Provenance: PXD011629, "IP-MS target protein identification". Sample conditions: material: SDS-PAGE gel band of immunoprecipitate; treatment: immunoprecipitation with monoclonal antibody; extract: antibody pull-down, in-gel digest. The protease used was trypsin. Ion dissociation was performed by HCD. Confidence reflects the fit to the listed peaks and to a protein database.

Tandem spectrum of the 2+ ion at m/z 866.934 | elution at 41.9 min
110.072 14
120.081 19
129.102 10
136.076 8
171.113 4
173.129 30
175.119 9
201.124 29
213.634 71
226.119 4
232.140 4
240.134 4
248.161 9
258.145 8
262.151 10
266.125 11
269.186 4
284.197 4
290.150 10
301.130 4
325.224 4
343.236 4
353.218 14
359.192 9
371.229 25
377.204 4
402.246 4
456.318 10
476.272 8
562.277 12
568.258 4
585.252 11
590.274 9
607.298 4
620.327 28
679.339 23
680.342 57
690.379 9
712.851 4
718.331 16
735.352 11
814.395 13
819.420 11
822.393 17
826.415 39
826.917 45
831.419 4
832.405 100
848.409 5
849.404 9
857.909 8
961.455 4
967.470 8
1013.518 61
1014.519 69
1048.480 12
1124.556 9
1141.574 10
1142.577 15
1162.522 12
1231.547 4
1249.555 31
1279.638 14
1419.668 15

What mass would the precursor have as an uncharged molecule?
First m/z − 1.00728, then × 2: 1731.853 Da.

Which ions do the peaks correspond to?
- y(1)-H2O, 129.102
- a(2), 173.129
- b(2), 201.124
- internal-GLS-H2O, 240.134
- y(2), 248.161
- internal-GLS, 258.145
- internal-LLG, 284.197
- a(4), 343.236
- b(4)-H2O, 353.218
- y(3)-H2O, 359.192
- b(4), 371.229
- y(3), 377.204
- y(4), 476.272
- internal-PN[Deamidated]GSVE, 585.252
- y(6), 620.327
- y(7)-NH3, 718.331
- y(7), 735.352
- y(8)-H2O, 814.395
- y(8), 832.405
- y(9), 961.455
- y(10), 1048.480
- y(11), 1162.522
- y(12)-H2O, 1231.547
- y(12), 1249.555
- y(14), 1419.668

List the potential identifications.
1. SLLGLSNSEPN[Deamidated]GSVETK (secure, 99%)